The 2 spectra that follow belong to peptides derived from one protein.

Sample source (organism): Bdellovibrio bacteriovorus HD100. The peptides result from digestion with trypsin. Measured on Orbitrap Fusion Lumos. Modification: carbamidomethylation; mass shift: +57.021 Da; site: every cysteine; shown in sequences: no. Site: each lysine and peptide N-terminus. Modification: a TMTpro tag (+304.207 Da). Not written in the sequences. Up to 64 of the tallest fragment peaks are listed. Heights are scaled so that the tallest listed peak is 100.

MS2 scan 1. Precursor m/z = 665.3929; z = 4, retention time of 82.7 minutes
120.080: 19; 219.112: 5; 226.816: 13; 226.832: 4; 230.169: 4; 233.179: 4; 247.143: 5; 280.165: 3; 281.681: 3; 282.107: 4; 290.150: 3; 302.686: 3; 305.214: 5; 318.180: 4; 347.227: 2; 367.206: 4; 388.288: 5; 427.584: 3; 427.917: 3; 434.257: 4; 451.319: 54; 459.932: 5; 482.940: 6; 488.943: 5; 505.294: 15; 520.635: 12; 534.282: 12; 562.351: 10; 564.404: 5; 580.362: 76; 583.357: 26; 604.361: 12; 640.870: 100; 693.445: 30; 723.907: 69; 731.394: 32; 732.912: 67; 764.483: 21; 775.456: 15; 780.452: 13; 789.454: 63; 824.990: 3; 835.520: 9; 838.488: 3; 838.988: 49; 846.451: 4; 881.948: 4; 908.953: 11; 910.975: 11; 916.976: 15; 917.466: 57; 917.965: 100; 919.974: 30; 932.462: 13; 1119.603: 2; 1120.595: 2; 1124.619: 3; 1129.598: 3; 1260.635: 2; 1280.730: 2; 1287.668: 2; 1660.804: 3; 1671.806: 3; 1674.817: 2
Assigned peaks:
  451.319 y1
  580.362 y2
  693.445 y3
  347.227 y3++
  764.483 y4
  835.520 y5
  434.257 b1
  505.294 b2
  604.361 b3
  583.357 b5++
  1280.730 b6
  640.870 b6++
  732.912 b8++
  789.454 b9++
  838.988 b10++
  562.351 y2-H2O
  281.681 y2-H2O++
  723.907 b8-H2O++
  780.452 b9-H2O++
  219.112 internal FA
  247.143 internal VF
  290.150 internal FAA
  318.180 internal VFA
  120.080 imm F
  305.214 intact tag
Proposed sequence: EAVEKDPSIVFAAIEK (secure)

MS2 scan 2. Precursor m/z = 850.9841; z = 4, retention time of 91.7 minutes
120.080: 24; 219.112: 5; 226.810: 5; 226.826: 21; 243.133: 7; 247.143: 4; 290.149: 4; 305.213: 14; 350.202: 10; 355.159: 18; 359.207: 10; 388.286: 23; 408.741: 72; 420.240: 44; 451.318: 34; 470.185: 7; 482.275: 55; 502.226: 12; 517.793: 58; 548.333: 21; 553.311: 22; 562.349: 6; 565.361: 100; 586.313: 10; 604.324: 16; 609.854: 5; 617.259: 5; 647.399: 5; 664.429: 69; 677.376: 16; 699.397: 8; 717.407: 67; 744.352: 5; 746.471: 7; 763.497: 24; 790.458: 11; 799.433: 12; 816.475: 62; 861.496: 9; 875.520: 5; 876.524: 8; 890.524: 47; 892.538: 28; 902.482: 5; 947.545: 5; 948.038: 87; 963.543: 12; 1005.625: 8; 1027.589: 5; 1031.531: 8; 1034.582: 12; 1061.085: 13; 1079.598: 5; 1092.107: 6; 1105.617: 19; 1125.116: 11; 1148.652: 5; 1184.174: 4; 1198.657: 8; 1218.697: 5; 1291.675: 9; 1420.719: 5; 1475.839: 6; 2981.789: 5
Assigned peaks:
  451.318 y1
  565.361 y2
  664.429 y3
  763.497 y4
  892.538 y5
  1005.625 y6
  1027.589 y12++
  1092.107 y13++
  1148.652 y14++
  1184.174 y15++
  420.240 b1
  604.324 b3
  717.407 b4
  816.475 b5
  963.543 b6
  1034.582 b7
  1105.617 b8
  1218.697 b9
  890.524 b11++
  948.038 b12++
  1061.085 b14++
  1125.116 b15++
  1198.657 b16++
  548.333 y2-NH3
  647.399 y3-NH3
  746.471 y4-NH3
  875.520 y5-NH3
  586.313 b3-H2O
  699.397 b4-H2O
  219.112 internal FA
  243.133 internal IE
  247.143 internal VF
  290.149 internal FAA
  355.159 internal PEQ
  470.185 internal DPEQ
  502.226 internal PEQF
  562.349 internal EK
  677.376 internal EKD
  744.352 internal PEQFIE
  790.458 internal IEKD
  120.080 imm F
  305.213 intact tag
Proposed sequence: DPSIVFAAIEKDPEQFIEVVNK (secure)

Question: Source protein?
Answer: Disulfide interchange protein (Bd0789, Q6MPQ8).

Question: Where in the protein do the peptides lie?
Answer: EAVEKDPSIVFAAIEK (28-43), DPSIVFAAIEKDPEQFIEVVNK (33-54).

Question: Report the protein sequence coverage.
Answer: The coverage comes to 27 of 260 residues, or 10%.